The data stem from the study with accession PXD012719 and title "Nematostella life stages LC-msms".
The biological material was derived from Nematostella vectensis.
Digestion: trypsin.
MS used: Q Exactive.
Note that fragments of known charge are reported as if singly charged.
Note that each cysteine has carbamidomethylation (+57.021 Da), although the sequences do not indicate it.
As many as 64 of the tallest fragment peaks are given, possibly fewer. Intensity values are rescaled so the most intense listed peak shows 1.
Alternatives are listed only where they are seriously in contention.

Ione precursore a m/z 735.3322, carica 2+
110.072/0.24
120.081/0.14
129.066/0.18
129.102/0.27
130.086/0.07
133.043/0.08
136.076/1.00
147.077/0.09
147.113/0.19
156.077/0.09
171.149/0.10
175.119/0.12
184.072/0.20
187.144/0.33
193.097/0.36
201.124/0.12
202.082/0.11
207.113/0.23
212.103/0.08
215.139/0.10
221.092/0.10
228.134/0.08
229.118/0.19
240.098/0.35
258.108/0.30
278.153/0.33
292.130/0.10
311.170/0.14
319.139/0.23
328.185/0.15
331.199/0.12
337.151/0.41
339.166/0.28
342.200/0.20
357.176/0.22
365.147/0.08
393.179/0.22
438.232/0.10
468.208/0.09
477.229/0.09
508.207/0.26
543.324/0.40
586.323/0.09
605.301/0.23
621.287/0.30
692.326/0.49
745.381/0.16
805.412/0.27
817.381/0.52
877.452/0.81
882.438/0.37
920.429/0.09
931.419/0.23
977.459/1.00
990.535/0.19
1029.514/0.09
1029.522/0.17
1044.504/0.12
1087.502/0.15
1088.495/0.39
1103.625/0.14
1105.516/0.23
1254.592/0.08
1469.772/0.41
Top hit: GSGYQGDIALDDMK [0.99]
Mods: none; Formula: C61H96N16O24S; Matched intensity: 42%; Organism: Nematostella vectensis; Residues the ladder does not order: G1-G3
Fragment matches:
Imm-Y	136.076
y9+	977.459
y6+	692.326
a4+	337.151
y10-NH3+	1088.495
y2+	278.153
y5+	621.287
y1-H2O+	129.102
y7+	805.412
y4+	508.207
y10+	1105.516
y3+	393.179
int GDIA	357.176
b3-H2O+	184.072
y1+	147.113
y10-H2O+	1087.502
b3+	202.082
y8+	920.429
b4+	365.147
y1-NH3+	130.086